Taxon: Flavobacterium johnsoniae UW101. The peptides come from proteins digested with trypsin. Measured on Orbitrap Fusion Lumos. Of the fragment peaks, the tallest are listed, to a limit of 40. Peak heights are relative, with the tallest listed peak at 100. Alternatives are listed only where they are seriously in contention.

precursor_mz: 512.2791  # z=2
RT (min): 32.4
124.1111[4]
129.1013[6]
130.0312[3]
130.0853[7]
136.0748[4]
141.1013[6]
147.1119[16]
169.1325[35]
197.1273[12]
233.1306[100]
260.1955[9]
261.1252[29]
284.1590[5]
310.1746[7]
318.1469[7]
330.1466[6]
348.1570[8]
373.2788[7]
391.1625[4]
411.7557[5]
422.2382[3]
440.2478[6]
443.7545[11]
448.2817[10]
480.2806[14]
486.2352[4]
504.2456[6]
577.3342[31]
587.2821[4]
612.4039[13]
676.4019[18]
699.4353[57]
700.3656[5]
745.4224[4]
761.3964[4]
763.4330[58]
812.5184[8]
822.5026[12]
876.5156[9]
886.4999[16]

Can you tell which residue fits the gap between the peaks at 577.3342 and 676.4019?
The match is valine (V): gap 99.0677, residue mass 99.0684.

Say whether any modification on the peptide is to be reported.
Yes, it is modified: oxidation on M1 and oxidation on M6.

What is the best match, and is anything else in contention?
M(+15.99)LSVGM(+15.99)LIK, near certain

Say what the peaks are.
y1-H2O = 129.10 | y1-NH3 = 130.09 | y1 = 147.11 | b2-CH4SO = 197.13 | a2 = 233.13 | y2 = 260.20 | b2 = 261.13 | b3-CH4SO = 284.16 | internal-GM(+15.99)L = 318.15 | b3-H2O = 330.15 | b3 = 348.16 | y3 = 373.28 | internal-SVGM(+15.99) = 391.16 | b5-CH4SO = 440.25 | p-CH4SO++ = 480.28 | b5-H2O = 486.24 | b5 = 504.25 | y5 = 577.33 | b6-CH4SO = 587.28 | y6-CH4SO = 612.40 | y6 = 676.40 | y7-CH4SO = 699.44 | b7-CH4SO = 700.37 | y7-H2O = 745.42 | y7 = 763.43 | y8-CH4SO = 812.52 | y8 = 876.52

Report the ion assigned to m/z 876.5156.
It is y8 at m/z 876.5156: the last 8 residues (LSVGMLIK), charge 1+.

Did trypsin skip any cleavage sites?
None.